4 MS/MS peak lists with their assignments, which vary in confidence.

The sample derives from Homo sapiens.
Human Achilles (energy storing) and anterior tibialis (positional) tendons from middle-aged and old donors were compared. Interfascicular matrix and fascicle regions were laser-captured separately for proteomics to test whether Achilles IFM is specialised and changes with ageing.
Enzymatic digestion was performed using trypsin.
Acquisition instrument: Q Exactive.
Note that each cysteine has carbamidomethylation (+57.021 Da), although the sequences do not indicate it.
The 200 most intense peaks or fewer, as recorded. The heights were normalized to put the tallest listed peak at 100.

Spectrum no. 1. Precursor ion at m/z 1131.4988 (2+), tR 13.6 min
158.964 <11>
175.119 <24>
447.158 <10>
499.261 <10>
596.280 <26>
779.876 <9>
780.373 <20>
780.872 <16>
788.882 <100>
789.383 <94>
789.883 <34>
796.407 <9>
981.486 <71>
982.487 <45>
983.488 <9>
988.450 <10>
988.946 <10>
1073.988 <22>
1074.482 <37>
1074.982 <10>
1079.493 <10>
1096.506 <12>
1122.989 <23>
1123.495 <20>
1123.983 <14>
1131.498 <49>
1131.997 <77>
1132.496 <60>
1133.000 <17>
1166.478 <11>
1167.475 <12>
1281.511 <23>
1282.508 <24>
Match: DGNP[Oxidation]GNDGPP[Oxidation]GRDGQP[Oxidation]GHKGER
Chance of being right: 35%
Neutral mass: 2260.983 Da
Fragment assignments: {"175.119": "y(1)", "596.280": "internal PP[Oxidation]GRDG", "779.876": "y(15)-H2O++", "780.373": "y(15)-NH3++", "780.872": "y(15)-NH3++ iso1", "788.882": "y(15)++", "789.383": "y(15)++ iso1", "789.883": "y(15)++ iso2", "796.407": "y(7)", "981.486": "y(9)", "982.487": "y(9) iso1", "983.488": "y(9) iso2", "988.450": "y(19)++", "988.946": "y(19)++ iso1", "1073.988": "y(21)++", "1074.482": "y(21)++ iso1", "1074.982": "y(21)++ iso2", "1079.493": "y(10)-NH3", "1096.506": "y(10)", "1122.989": "parent-NH3++", "1123.495": "parent-NH3++ iso1", "1131.498": "parent++", "1131.997": "parent++ iso1", "1132.496": "parent++ iso2", "1133.000": "parent++ iso3", "1166.478": "b(12)", "1167.475": "b(12) iso1", "1281.511": "b(13)", "1282.508": "b(13) iso1"}

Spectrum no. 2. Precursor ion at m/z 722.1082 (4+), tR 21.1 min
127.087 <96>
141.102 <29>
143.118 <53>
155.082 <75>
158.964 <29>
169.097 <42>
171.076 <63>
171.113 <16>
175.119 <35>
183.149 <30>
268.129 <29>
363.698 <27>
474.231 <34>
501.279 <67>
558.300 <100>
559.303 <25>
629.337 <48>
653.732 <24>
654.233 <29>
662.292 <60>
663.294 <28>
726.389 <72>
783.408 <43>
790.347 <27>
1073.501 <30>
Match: GLTGPIGP[Oxidation]P[Oxidation]GPAGAP[Oxidation]GDKGESGPSGPAGPTGAR
Chance of being right: 10%
Could also be: GLTGPIGPP[Oxidation]GP[Oxidation]AGAP[Oxidation]GDKGESGPSGPAGPTGAR (prob. 10%); GLTGPIGPP[Oxidation]GPAGAP[Oxidation]GDKGESGP[Oxidation]SGPAGPTGAR (prob. 10%); GLTGP[Oxidation]IGPP[Oxidation]GPAGAP[Oxidation]GDKGESGPSGPAGPTGAR (prob. 10%)
Same sequence; the site is what is uncertain.
Neutral mass: 2884.404 Da
Fragment assignments, assuming the first: {"127.087": "internal GP-CO", "141.102": "internal PA-CO", "143.118": "a(2)", "155.082": "internal GP", "169.097": "internal PA", "171.076": "internal GP[Oxidation]", "171.113": "b(2)", "175.119": "y(1)", "268.129": "internal P[Oxidation]GP", "363.698": "y(8)++", "501.279": "y(5)", "558.300": "y(6)", "559.303": "y(6) iso1", "629.337": "y(7)", "726.389": "y(8)", "783.408": "y(9)"}

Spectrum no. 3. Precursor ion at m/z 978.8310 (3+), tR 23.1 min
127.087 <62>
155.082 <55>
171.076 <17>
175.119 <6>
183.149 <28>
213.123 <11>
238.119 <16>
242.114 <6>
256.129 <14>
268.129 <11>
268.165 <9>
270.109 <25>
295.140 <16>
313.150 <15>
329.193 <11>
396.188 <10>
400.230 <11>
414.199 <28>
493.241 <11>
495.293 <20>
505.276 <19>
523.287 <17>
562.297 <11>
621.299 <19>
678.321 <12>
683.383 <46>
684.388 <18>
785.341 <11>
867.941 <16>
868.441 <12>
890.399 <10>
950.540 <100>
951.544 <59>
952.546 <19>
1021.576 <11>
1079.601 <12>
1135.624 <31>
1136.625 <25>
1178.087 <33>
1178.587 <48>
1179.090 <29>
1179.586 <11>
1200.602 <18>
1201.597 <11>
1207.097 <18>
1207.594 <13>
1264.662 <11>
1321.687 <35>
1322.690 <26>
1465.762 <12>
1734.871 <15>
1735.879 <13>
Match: GPTGPIGPP[Oxidation]GPAGQP[Oxidation]GDKGEGGAPGLP[Oxidation]GIAGPR
Chance of being right: 35%
Neutral mass: 2933.471 Da
Fragment assignments: {"127.087": "a(2)", "155.082": "b(2)", "171.076": "internal P[Oxidation]G", "175.119": "y(1)", "238.119": "b(3)-H2O", "242.114": "internal QP[Oxidation]", "256.129": "b(3)", "268.129": "internal GPP[Oxidation]", "268.165": "internal GPI", "295.140": "b(4)-H2O", "313.150": "b(4)", "329.193": "y(3)", "396.188": "internal P[Oxidation]GPAG", "400.230": "y(4)", "414.199": "internal P[Oxidation]GDK", "493.241": "internal PP[Oxidation]GPAG", "495.293": "a(6)", "505.276": "b(6)-H2O", "523.287": "b(6)", "562.297": "b(7)-H2O", "683.383": "y(7)", "684.388": "y(7) iso1", "867.941": "y(19)++", "868.441": "y(19)++ iso1", "950.540": "y(10)", "951.544": "y(10) iso1", "952.546": "y(10) iso2", "1021.576": "y(11)", "1135.624": "y(13)", "1136.625": "y(13) iso1", "1178.087": "y(26)++", "1178.587": "y(26)++ iso1", "1179.090": "y(26)++ iso2", "1179.586": "y(26)++ iso3", "1200.602": "b(14)", "1201.597": "b(14) iso1", "1264.662": "y(14)", "1321.687": "y(15)", "1322.690": "y(15) iso1", "1734.871": "y(19)", "1735.879": "y(19) iso1"}

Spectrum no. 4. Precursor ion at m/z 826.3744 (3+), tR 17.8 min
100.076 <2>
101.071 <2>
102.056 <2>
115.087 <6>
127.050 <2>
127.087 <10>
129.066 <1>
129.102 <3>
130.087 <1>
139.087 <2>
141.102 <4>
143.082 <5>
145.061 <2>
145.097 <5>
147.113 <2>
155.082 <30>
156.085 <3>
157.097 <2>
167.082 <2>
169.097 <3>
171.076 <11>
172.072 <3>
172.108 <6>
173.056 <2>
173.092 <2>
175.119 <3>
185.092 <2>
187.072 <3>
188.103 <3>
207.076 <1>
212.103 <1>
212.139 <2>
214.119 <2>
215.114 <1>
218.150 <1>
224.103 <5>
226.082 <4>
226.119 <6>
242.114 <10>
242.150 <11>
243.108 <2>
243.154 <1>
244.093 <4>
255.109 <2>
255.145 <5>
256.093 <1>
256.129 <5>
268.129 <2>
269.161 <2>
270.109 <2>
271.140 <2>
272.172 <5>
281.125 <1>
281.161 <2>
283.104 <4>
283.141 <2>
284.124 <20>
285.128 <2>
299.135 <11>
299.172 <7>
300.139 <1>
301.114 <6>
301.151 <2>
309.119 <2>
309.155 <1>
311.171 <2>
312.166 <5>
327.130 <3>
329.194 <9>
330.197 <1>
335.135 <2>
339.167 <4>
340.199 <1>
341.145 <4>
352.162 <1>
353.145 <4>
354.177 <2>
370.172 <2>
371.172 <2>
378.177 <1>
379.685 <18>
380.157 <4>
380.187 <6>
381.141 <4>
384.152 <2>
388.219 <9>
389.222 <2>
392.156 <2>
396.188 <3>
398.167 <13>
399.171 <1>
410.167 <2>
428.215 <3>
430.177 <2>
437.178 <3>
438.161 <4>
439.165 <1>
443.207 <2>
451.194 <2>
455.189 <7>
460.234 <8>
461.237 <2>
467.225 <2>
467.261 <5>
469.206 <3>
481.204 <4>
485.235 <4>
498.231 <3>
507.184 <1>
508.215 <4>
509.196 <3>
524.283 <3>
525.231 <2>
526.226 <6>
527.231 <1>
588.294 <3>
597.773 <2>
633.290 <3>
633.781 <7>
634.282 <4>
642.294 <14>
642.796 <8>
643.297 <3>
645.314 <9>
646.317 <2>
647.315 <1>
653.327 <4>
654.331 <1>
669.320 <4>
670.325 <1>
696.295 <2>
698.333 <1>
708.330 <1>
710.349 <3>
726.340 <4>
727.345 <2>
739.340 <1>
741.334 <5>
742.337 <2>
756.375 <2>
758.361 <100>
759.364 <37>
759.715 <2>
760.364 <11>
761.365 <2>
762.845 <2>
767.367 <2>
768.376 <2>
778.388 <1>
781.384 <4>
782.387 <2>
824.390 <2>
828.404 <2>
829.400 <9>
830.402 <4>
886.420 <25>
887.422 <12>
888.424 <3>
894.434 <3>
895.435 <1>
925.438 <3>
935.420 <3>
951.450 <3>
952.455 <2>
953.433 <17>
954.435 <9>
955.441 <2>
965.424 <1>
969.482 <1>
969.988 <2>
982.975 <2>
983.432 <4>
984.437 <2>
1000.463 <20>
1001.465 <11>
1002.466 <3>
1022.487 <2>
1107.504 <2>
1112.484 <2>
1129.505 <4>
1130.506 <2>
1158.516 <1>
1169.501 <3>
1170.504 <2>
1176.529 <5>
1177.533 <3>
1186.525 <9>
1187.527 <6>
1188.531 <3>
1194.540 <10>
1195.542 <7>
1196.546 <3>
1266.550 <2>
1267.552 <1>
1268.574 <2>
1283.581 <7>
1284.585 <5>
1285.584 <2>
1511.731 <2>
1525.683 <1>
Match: no peptide assigned
Neutral mass: 2476.101 Da